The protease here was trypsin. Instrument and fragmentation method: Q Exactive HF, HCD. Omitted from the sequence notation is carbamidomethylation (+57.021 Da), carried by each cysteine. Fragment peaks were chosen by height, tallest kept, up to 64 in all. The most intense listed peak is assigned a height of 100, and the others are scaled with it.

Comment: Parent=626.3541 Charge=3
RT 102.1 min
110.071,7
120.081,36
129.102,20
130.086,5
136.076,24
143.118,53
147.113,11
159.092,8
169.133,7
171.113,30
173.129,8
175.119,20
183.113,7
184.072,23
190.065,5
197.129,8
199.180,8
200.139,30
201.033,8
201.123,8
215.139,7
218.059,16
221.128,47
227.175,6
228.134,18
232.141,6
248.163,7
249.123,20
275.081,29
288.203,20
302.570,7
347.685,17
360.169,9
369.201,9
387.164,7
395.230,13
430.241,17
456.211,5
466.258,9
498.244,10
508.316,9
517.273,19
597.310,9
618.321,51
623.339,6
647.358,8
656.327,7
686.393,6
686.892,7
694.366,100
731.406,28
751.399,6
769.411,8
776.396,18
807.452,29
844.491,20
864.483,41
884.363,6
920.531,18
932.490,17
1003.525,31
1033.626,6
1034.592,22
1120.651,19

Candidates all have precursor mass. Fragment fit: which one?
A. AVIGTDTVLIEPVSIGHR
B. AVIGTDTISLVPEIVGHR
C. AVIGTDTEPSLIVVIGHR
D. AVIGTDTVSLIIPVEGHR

D
Matches (b and y ions) = 4 for A, 4 for B, 3 for C and 11 for D.

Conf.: 0.99
Interpreted peaks: 110.071 -> H immonium | 143.118 -> a2 | 171.113 -> b2 | 175.119 -> y1 | 347.685 -> y6++ | 369.201 -> y3 | 498.244 -> y4 | 508.316 -> y9-H2O++ | 597.310 -> y5 | 694.366 -> y6 | 807.452 -> y7 | 920.531 -> y8 | 1033.626 -> y9 | 1120.651 -> y10